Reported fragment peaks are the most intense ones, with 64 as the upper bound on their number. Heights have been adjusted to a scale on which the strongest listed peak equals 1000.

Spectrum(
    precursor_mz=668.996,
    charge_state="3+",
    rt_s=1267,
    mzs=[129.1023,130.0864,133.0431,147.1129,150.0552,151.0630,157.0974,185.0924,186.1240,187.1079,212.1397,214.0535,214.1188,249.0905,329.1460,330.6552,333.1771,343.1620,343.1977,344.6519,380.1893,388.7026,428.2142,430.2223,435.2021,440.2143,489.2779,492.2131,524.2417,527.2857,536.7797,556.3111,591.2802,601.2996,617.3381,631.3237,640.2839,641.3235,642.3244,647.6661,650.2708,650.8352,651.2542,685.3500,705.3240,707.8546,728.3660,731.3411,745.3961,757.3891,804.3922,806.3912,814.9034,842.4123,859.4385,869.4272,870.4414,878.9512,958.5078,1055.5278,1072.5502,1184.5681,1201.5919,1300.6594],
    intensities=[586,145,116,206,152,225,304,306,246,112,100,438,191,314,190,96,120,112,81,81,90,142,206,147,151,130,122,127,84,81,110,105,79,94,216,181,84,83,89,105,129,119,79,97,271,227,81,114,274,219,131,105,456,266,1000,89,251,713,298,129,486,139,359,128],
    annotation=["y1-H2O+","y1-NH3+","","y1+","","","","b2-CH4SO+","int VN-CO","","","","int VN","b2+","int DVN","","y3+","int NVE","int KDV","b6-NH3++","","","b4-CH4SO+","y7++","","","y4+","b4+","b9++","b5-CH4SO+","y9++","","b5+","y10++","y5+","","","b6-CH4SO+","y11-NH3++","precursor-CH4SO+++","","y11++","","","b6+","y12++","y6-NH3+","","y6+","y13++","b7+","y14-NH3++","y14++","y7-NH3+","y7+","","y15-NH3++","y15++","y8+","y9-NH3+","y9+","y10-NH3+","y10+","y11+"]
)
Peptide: TM[Oxidation]KDVNVENVNQQRGEK (confident)
Modified residues: oxidation on M2
Elemental formula: C80H137N27O31S
Bonds covered: 14 of 16
Species: Homo sapiens
Observed mass: 2003.966 Da
Stretches of unproven order: T1-M2, G15-E16

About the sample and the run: Organism of origin: Homo sapiens. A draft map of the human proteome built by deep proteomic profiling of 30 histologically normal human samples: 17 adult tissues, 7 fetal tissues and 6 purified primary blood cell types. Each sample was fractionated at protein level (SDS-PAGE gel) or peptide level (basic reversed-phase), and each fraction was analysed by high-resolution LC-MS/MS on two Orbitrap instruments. Conditions of this sample: clinical group: histologically normal; time: fetal; material: liver; extract: basic reversed-phase peptide fractionation; method: basic reversed-phase fractionation, LTQ Orbitrap Elite; fraction: 09. The data were collected using HCD fragmentation.